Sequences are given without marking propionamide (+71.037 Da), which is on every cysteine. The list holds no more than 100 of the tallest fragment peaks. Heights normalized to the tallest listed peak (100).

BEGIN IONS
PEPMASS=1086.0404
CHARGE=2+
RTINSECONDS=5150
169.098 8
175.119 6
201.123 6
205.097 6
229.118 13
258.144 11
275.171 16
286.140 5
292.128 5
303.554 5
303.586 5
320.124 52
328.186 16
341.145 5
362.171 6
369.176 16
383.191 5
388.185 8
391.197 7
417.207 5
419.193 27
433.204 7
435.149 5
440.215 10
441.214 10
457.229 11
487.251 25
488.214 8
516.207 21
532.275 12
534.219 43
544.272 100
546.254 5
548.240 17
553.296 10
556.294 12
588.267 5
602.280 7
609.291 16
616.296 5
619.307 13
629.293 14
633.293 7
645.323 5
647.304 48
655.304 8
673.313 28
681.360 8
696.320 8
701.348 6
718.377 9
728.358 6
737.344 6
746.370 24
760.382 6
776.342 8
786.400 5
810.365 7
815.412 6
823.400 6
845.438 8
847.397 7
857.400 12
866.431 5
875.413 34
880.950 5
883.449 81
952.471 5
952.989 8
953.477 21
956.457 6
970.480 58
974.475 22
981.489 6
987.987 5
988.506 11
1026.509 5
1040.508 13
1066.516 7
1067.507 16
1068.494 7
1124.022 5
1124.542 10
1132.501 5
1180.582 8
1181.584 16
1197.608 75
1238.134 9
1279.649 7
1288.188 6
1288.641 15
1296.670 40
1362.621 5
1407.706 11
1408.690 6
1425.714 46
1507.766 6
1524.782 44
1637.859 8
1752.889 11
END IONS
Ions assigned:
* 275.171 = y2
* 487.251 = y4
* 544.272 = y5
* 673.313 = y6
* 786.400 = y7
* 883.449 = y8
* 970.480 = y9
* 1197.608 = y11
* 1296.670 = y12
* 1425.714 = y13
* 1524.782 = y14
* 1637.859 = y15
* 1752.889 = y16
* 320.124 = b3
* 419.193 = b4
* 534.219 = b5
* 647.304 = b6
* 746.370 = b7
* 875.413 = b8
* 974.475 = b9
* 1288.641 = b12
* 258.144 = y2-NH3
* 655.304 = y6-H2O
* 866.431 = y8-NH3
* 952.471 = y9-H2O
* 1066.516 = y10-H2O
* 1067.507 = y10-NH3
* 1180.582 = y11-NH3
* 1279.649 = y12-NH3
* 1407.706 = y13-H2O
* 1408.690 = y13-NH3
* 1507.766 = y14-NH3
* 516.207 = b5-H2O
* 629.293 = b6-H2O
* 728.358 = b7-H2O
* 857.400 = b8-H2O
* 956.457 = b9-H2O
* 292.128 = a3
* 391.197 = a4
* 619.307 = a6
* 718.377 = a7
* 201.123 = int. DI-CO
* 205.097 = int. GF
* 229.118 = int. DI
* 328.186 = int. VDI
* 341.145 = int. PDQ
* 362.171 = int. FVD
* 457.229 = int. DIVE
* 609.291 = int. PLEGPD
Best hit: DGFVDIVEVLNSPLEGPDQK
Estimated confidence: 90%
Competing matches: none
Mods: none; Error: -6.0 ppm; Bonds covered: 14 of 19; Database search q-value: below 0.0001; Source protein: ACOT2 protein (ACOT2, A6QQA9); Taxon: Bos taurus; Neutral mass: 2170.066 Da; Residues the ladder does not order: D1-F3, L10-N11, P17-D18, Q19-K20

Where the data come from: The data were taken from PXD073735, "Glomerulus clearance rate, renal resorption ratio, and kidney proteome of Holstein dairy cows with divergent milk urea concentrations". Sample from Bos taurus. The digest was prepared with trypsin. The experiment used Q Exactive HF as its mass spectrometer.